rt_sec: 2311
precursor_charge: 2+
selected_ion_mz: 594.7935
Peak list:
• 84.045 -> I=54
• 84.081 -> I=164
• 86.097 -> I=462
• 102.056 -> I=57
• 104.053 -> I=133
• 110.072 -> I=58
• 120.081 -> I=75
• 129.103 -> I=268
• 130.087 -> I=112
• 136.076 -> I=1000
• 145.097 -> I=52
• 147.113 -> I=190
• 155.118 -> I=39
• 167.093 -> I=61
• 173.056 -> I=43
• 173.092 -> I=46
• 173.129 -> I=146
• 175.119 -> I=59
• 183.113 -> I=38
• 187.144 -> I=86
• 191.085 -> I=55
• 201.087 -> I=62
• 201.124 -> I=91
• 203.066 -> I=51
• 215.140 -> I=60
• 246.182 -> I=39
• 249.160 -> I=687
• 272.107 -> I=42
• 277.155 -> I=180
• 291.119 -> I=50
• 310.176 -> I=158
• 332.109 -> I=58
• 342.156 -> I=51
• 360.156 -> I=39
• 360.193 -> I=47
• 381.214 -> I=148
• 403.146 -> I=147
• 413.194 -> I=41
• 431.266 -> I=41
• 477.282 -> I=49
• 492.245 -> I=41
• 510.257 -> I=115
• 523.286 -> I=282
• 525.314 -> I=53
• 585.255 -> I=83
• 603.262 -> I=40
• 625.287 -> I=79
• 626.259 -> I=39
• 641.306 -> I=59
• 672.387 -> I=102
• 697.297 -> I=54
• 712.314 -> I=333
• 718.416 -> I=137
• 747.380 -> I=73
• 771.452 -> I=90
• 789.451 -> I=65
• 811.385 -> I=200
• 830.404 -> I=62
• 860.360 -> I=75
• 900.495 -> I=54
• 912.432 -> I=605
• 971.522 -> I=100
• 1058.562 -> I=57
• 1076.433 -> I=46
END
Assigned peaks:
* 147.113 = y1
* 310.176 = y2
* 381.214 = y3
* 510.257 = y4
* 625.287 = y5
* 712.314 = y6
* 811.385 = y7
* 912.432 = y8
* 277.155 = b2
* 129.103 = y1-H2O
* 130.087 = y1-NH3
* 492.245 = y4-H2O
* 360.193 = b3-H2O
* 249.160 = a2
* 173.092 = int(EA-CO)
* 187.144 = int(LT-CO)
* 201.087 = int(EA)
* 203.066 = int(SD)
* 215.140 = int(LT)
* 332.109 = int(SDE)
* 403.146 = int(SDEA)
* 84.045 = imm E-H2O
* 84.081 = imm K-NH3
* 86.097 = imm L/I
* 102.056 = imm E
* 136.076 = imm Y
Best match: YLTVSDEAYK
Posterior probability: 99%
Mods: none; Formula: C54H81N11O19; Calculated monoisotopic mass: 1187.5710 Da; Explained intensity: 67%; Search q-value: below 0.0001
Probably co-isolated: LSEYAC[Carbamidomethyl]FGDK, 2+, precursor 595.26. Ions: b2 201.124, y5 626.259, y6 697.297, y7 860.360, y9 1076.433

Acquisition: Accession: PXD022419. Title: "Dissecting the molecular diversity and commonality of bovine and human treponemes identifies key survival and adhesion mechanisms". The sample: organism: Treponema phagedenis; material: cell pellet. Peptides were generated by digestion with trypsin. Which instrument? Q Exactive.